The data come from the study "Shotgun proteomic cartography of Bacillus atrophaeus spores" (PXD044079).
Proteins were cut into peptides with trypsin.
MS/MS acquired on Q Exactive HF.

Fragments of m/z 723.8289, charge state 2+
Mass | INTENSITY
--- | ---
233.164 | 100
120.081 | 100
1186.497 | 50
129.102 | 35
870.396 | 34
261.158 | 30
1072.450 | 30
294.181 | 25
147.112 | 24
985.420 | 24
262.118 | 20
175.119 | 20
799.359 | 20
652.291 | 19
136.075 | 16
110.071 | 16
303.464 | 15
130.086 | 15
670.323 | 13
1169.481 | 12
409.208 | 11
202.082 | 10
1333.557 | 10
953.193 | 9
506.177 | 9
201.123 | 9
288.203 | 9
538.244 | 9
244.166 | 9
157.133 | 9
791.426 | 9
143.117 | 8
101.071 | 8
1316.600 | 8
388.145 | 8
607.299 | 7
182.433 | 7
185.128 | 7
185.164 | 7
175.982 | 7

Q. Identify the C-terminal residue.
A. K (lysine).

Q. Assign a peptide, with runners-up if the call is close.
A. IFNSDAFNEDFK 99%

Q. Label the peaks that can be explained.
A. imm F at 120.08, y1-H2O at 129.10, y1-NH3 at 130.09, y1 at 147.11, internal-NS at 202.08, a2 at 233.16, b2 at 261.16, internal-FN at 262.12, y2 at 294.18, internal-NSDA at 388.15, y3 at 409.21, y4 at 538.24, y5 at 652.29, y6 at 799.36, y7 at 870.40, y8 at 985.42, y9 at 1072.45, y10-NH3 at 1169.48, y10 at 1186.50, y11 at 1333.56

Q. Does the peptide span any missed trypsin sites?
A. Missed sites: 0.

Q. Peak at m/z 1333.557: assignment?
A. At m/z 1333.557: y11, corresponding to the last 11 residues (FNSDAFNEDFK), charge 1+.